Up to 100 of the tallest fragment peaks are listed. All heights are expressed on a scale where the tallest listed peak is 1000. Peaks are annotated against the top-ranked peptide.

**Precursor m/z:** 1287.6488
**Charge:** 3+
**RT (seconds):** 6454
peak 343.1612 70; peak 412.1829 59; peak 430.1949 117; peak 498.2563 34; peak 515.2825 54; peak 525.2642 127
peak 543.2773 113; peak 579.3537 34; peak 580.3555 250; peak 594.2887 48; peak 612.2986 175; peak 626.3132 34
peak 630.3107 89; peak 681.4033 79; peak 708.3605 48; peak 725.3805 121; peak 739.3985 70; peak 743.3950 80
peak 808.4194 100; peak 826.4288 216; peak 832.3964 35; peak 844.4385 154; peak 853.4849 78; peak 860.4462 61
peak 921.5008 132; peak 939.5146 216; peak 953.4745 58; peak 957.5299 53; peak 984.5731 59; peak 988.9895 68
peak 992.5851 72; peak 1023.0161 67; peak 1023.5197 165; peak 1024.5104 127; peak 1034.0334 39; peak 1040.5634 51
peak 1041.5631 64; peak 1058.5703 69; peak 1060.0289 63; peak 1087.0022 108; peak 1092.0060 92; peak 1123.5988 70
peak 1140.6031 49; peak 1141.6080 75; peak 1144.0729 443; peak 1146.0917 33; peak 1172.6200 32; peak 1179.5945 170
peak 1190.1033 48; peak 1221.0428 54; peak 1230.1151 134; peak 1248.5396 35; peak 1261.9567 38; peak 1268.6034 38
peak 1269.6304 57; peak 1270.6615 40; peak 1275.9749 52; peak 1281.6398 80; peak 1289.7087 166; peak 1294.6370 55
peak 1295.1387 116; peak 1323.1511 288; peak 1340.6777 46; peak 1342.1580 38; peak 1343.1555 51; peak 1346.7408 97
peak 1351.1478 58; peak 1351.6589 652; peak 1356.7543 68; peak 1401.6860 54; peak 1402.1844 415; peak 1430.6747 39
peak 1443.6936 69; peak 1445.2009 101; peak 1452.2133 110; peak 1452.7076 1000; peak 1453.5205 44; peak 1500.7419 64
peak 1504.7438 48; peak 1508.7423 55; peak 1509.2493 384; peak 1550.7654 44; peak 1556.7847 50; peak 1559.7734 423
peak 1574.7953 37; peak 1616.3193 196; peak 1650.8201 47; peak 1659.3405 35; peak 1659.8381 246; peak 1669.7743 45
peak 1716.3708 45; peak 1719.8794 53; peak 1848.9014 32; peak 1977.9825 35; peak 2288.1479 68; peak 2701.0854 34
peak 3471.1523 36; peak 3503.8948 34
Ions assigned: 580.3555 -> y5; 681.4033 -> y6 +T; 853.4849 -> y8 +TA; 1140.6031 -> y11 +SAE; 1340.6777 -> y13 +AE; 1719.8794 -> y17; 860.4462 -> y17 2+; 1848.9014 -> y18 +E; 953.4745 -> y19 2+ +G; 988.9895 -> y20 2+ +A; 1024.5104 -> y21 2+ +A; 1060.0289 -> y22 2+ +A; 1144.0729 -> y24 2+ +PA; 1179.5945 -> y25 2+ +A; 1230.1151 -> y26 2+ +T; 1294.6370 -> y27 2+ +E; 1323.1511 -> y28 2+ +G; 1351.6589 -> y29 2+ +G; 1402.1844 -> y30 2+ +T; 1452.7076 -> y31 2+ +T; 1509.2493 -> y32 2+ +I; 1559.7734 -> y33 2+ +T; 1616.3193 -> y34 2+ +L; 1659.8381 -> y35 2+ +S; 1716.3708 -> y36 2+ +L; 430.1949 -> b4; 543.2773 -> b5 +L; 630.3107 -> b6 +S; 743.3950 -> b7 +L; 844.4385 -> b8 +T; 957.5299 -> b9 +I; 1058.5703 -> b10 +T; 1574.7953 -> b16; 626.3132 -> y12-H2O 2+; 1343.1555 -> y29-NH3 2+; 1443.6936 -> y31-H2O 2+; 1500.7419 -> y32-NH3 2+; 1550.7654 -> y33-H2O 2+; 1650.8201 -> y35-H2O 2+; 412.1829 -> b4-H2O; 525.2642 -> b5-H2O; 612.2986 -> b6-H2O; 725.3805 -> b7-H2O; 826.4288 -> b8-H2O; 939.5146 -> b9-H2O; 1040.5634 -> b10-H2O; 1141.6080 -> b11-H2O; 1556.7847 -> b16-H2O; 515.2825 -> a5; 1281.6398 -> parent-H2O 3+; 343.1612 -> int(LND); 1041.5631 -> b10-H2O isotope; 1295.1387 -> y27 2+ isotope
Interpretation: SLNDLSLTITTGGETAPAAAAGEGGEK[+8.0142]AESAETATPVQTK[+8.0142] (almost certain)
Modifications: a heavy SILAC label on K27 and a heavy SILAC label on K40
Chemical formula: C148[13C]12H266N40[15N]4O65
Monoisotopic mass: 3859.9146 Da
Error: +2.6 ppm
Explained intensity: 74%
Bond coverage: 24 of 39
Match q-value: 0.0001
Source protein: LD30155p (lost, Q9VN21)
Observed mass: 3859.925 Da
Order taken from the database: S1-D4, P17-A18, G24-K27, A28-E29, S30-E32, T33-A34, P36-K40

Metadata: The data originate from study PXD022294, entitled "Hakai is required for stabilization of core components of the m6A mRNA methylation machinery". Sampled organism(s): Drosophila melanogaster. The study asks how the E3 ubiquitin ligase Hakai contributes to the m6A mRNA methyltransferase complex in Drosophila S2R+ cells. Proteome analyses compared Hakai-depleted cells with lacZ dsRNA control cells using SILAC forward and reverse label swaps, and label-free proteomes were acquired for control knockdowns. Conditions of this sample: strain: S2R+; material: cells; silac mix: Hakai knockdown (heavy) vs lacZ control knockdown (light), forward. The protease used was trypsin. Fragment spectra were generated by HCD and measured on Q Exactive Plus.